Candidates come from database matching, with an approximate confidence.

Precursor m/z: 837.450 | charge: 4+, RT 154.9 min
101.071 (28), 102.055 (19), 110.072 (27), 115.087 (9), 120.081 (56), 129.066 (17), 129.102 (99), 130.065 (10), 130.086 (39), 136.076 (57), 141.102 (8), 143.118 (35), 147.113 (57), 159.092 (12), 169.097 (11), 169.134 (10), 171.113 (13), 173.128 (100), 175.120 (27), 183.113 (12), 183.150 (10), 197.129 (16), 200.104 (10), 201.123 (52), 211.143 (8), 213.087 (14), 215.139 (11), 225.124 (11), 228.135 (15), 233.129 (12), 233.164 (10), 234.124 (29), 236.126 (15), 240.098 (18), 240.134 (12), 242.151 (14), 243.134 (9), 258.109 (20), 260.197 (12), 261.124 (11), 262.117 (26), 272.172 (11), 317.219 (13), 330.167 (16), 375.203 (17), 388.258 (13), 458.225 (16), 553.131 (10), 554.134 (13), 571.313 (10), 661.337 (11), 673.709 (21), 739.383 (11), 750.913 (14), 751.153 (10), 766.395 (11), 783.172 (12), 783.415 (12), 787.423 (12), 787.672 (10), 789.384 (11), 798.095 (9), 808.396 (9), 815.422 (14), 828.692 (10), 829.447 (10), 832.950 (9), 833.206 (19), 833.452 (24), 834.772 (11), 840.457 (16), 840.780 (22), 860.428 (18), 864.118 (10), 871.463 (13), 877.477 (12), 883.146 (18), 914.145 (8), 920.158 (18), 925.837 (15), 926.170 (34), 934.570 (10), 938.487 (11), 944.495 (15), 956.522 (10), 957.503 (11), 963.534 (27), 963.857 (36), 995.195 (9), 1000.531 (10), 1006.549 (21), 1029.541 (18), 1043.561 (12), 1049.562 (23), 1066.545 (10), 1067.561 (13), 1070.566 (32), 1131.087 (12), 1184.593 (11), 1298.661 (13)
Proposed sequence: SLEQLQKENKELRAEAERLGHELQ[+0.9840]QAGLK, long shot, 30% / SLEQLQKENKELRAEAERLGHELQQ[+0.9840]AGLK, long shot, 25% / SLEQLQKENKELRAEAERLGHELQQAGLK selected as M+1, long shot, 20% / SLEQLQKEN[+0.9840]KELRAEAERLGHELQQAGLK, long shot, 10%
Protein match: Nuclear mitotic apparatus protein 1 (NUMA1, Q14980)
Neutral mass: 3345.771 Da
Fragment assignments, taking the likeliest candidate:
101.071,imm Q
102.055,imm E
110.072,imm H
129.102,y1-H2O+
130.086,y1-NH3+
147.113,y1+
173.128,a2+
183.113,b2-H2O+
201.123,b2+
242.151,internal-AGL
260.197,y2+
317.219,y3+
330.167,b3+
388.258,y4+
458.225,b4+
571.313,b5+
787.423,y27++++
787.672,y27++++ iso1
832.950,parent-H2O++++
833.206,parent-H2O++++ iso1
833.452,parent-H2O++++ iso2
840.780,y22+++
926.170,y24+++
938.487,b8-H2O+
944.495,b24+++
963.857,y25+++
1006.549,y26+++
1049.562,y27+++
1066.545,y19-NH3++
1067.561,b28+++

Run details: The analysed material came from Homo sapiens. The sample: material: peripheral blood mononuclear cells; treatment: inflammatory stimulation plus dexamethasone; extract: nuclear proteins; method: Q Exactive LC-MS/MS. Protein digestion was performed with trypsin. Precursor fragmentation: HCD.